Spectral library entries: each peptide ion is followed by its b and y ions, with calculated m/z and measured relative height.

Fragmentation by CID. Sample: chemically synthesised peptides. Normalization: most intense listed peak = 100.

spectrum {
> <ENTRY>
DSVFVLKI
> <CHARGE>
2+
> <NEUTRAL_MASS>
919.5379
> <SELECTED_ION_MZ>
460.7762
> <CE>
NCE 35
132.102 5 [y1], 203.066 12 [b2], 260.197 24 [y2], 302.135 20 [b3],
359.747 11 [y6^2], 373.281 19 [y3], 395.229 100 [b7^2], 403.263 2 [y7^2],
449.203 14 [b4], 472.349 16 [y4], 548.271 25 [b5], 619.418 49 [y5],
661.356 71 [b6], 718.486 26 [y6], 789.451 78 [b7]
}

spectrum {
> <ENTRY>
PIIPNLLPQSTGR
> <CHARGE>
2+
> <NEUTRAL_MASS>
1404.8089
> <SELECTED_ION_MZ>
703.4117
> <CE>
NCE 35
211.144 8 [b2], 324.228 13 [b3], 541.801 16 [y10^2], 598.343 20 [y11^2],
645.331 25 [y6], 648.408 5 [b6], 758.416 9 [y7], 761.492 9 [b7],
871.500 2 [y8], 985.543 2 [y9], 1082.595 100 [y10], 1195.679 6 [y11]
}

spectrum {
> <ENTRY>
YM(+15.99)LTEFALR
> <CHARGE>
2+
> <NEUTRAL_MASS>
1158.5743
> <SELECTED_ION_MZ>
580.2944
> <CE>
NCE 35
175.119 1 [y1], 288.203 4 [y2], 311.106 30 [b2], 359.240 6 [y3],
424.190 14 [b3], 425.245 3 [y7^2], 498.763 10 [y8^2], 506.309 15 [y4],
525.238 5 [b4], 635.351 16 [y5], 654.280 3 [b5], 736.399 44 [y6],
801.349 2 [b6], 849.483 100 [y7], 872.386 2 [b7], 985.470 2 [b8],
996.518 2 [y8]
}

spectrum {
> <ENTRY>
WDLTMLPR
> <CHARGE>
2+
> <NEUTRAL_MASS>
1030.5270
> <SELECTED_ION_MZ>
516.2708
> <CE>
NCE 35
175.119 4 [y1], 272.172 38 [y2], 302.114 62 [b2], 365.718 3 [y6^2],
385.256 39 [y3], 415.198 29 [b3], 617.344 75 [y5], 647.286 15 [b5],
730.428 100 [y6], 760.370 17 [b6], 845.455 14 [y7], 857.423 1 [b7]
}

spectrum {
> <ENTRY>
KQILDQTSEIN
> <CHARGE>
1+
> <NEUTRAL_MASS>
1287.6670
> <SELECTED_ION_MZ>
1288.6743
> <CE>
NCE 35
483.329 3 [b4], 598.356 13 [b5], 691.326 2 [y6], 726.414 4 [b6],
827.462 7 [b7], 914.494 6 [b8], 919.437 1 [y8], 1032.521 1 [y9],
1043.537 28 [b9], 1156.621 100 [b10], 1160.579 2 [y10]
}